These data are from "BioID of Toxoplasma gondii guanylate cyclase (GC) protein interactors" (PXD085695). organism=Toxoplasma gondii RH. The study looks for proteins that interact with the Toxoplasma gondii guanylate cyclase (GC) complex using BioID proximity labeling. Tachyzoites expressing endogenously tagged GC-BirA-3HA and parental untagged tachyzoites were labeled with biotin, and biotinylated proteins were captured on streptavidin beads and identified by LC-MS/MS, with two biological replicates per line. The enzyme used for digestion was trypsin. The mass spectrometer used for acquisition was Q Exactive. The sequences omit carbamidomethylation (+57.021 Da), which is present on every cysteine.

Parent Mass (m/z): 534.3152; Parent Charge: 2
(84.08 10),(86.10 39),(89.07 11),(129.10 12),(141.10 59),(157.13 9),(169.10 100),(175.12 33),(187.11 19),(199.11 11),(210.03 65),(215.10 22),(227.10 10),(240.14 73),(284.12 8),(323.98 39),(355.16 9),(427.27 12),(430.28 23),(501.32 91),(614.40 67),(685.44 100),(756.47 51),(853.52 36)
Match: VDPAAIAAIAR
Conf.: 99%
Error: +2.2 ppm; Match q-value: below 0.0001; Protein: Putative U1 snRNP-associated protein Usp106 (BN1205_071760, B9PLM3); Location: 267-277; Protein's organism: Toxoplasma gondii; Measured neutral mass: 1066.616 Da
Peak assignments:
L/I immonium 86.10
internal-PA-CO 141.10
internal-PA 169.10
y1 175.12
a2 187.11
b2 215.10
internal-PAA 240.14
internal-DPA 284.12
internal-DPAA 355.16
y9++ 427.27
y4 430.28
y5 501.32
y6 614.40
y7 685.44
y8 756.47
y9 853.52